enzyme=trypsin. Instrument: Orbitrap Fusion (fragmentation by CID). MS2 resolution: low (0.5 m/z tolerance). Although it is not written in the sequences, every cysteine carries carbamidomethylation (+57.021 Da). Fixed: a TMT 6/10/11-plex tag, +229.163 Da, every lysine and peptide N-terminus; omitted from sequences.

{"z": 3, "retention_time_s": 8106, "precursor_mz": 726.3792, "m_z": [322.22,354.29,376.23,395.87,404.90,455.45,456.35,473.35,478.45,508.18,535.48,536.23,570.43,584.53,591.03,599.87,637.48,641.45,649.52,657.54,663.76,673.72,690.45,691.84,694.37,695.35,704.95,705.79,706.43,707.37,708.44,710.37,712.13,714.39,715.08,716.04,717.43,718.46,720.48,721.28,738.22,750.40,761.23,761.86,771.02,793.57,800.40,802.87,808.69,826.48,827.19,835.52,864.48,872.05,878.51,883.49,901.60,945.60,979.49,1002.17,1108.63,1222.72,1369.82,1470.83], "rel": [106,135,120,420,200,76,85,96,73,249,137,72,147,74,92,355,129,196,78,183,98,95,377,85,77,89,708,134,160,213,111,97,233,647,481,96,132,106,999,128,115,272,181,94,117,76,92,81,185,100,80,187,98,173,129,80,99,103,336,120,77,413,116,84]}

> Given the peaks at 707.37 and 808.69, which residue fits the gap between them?
The residue matching the gap of 101.32 is threonine (T), residue mass 101.05.

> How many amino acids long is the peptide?
Residues: 15.

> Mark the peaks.
322.22: y2
508.18: y3
637.48: y4
750.40: y5
878.51: y6
979.49: y7
1108.63: y8
1222.72: y9
1369.82: y10
1470.83: y11
456.35: b2
570.43: b3
707.37: b4
354.29: b4++
808.69: b5
404.90: b5++
478.45: b6++
535.48: b7++
599.87: b8++
714.39: b10++
771.02: b11++
835.52: b12++
1002.17: b14++
690.45: b4-NH3
591.03: b8-H2O++
641.45: b9-H2O++
826.48: b12-H2O++
720.48: precursor-H2O+++
708.44: b4 isotope

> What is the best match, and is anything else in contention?
LLNHTFNETQIEWFR (prob. 0.99)